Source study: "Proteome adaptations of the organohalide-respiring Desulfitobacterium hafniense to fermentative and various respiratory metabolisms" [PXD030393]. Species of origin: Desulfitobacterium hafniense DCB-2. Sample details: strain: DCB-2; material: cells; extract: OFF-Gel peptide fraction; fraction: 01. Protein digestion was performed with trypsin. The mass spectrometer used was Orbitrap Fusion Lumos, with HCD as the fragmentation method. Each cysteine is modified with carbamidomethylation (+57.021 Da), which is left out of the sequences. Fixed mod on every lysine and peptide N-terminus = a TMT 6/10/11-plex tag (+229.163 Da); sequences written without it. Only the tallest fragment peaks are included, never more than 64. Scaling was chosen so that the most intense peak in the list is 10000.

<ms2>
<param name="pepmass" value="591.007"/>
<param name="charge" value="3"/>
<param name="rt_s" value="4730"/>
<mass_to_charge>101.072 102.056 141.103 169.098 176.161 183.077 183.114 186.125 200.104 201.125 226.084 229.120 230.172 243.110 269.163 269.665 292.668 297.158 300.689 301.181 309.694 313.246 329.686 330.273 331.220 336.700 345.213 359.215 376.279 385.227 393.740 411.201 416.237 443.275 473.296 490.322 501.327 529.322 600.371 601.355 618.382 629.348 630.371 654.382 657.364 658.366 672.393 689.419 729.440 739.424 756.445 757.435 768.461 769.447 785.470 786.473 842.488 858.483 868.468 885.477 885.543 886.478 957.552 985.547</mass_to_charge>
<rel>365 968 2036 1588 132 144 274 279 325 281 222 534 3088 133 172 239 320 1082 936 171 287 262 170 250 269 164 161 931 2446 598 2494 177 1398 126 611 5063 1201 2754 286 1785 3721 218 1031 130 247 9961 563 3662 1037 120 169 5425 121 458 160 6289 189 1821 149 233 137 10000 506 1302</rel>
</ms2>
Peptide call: EGIEVEVPAQNK
ID confidence: secure, 99%
Modified residues: only the fixed ones; Cleavages seen: 11 of 11; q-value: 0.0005; Measured neutral mass: 1769.999 Da
Ion assignments:
- y1, 376.279
- y2, 490.322
- y3, 618.382
- y3++, 309.694
- y4, 689.419
- y4++, 345.213
- y5, 786.473
- y5++, 393.740
- y6, 885.543
- y6++, 443.275
- b1, 359.215
- b2, 416.237
- b3, 529.322
- b4, 658.366
- b5, 757.435
- b6, 886.478
- b7, 985.547
- y2-NH3, 473.296
- y3-H2O, 600.371
- y3-NH3, 601.355
- y3-NH3++, 301.181
- y4-NH3, 672.393
- y4-NH3++, 336.700
- y5-NH3, 769.447
- y5-NH3++, 385.227
- b5-H2O, 739.424
- b6-H2O, 868.468
- a1, 331.220
- a3, 501.327
- a4, 630.371
- a5, 729.440
- a6, 858.483
- a7, 957.552
- PA-CO internal, 141.103
- PA internal, 169.098
- AQ internal, 200.104
- EV-CO internal, 201.125
- EV internal, 229.120
- QN internal, 243.110
- PAQ internal, 297.158
- PAQN internal, 411.201
- imm. Q, 101.072
- imm. E, 102.056
- intact tag, 230.172